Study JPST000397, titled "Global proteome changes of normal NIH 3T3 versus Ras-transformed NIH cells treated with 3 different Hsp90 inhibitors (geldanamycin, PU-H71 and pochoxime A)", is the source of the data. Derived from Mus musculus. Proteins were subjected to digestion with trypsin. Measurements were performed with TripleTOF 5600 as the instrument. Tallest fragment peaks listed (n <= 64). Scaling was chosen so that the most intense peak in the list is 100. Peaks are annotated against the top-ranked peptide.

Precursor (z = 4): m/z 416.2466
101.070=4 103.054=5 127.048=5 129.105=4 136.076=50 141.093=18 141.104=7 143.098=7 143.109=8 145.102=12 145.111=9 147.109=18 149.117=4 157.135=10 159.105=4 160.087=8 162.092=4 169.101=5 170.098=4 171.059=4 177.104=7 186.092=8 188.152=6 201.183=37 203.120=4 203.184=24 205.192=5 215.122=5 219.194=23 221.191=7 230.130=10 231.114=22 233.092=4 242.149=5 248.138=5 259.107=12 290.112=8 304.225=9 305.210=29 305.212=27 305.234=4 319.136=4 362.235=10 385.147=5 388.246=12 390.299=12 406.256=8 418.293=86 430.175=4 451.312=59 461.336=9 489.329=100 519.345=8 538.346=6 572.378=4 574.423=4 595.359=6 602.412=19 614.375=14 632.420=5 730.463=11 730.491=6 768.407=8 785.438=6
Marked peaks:
* 451.31 = y_1 +K[iTRAQ8plex]
* 614.38 = y_2 +Y
* 785.44 = y_4 +GN
* 418.29 = b_1 +[iTRAQ8plex]-L
* 489.33 = b_2 +A
* 602.41 = b_3 +I
* 730.46 = b_4 +Q
* 768.41 = y_4-NH3
* 390.30 = a_1
* 461.34 = a_2
* 242.15 = int. IQ
* 319.14 = int. FGN
* 101.07 = Imm-Q
* 136.08 = Imm-Y
* 305.21 = tag ion
Peptide candidates: {"[iTRAQ8plex]-LAIQFGNYK[iTRAQ8plex]": 0.99}
Modified residues: an iTRAQ 8-plex tag on the N-terminus and an iTRAQ 8-plex tag on K9
Formula: C64[13C]14H124N18[15N]2O19
Monoisotopic mass: 1660.9762 Da
Error: -11.4 ppm
Protein match: Biglycan (Bgn, P28653)
Position in protein: 360-368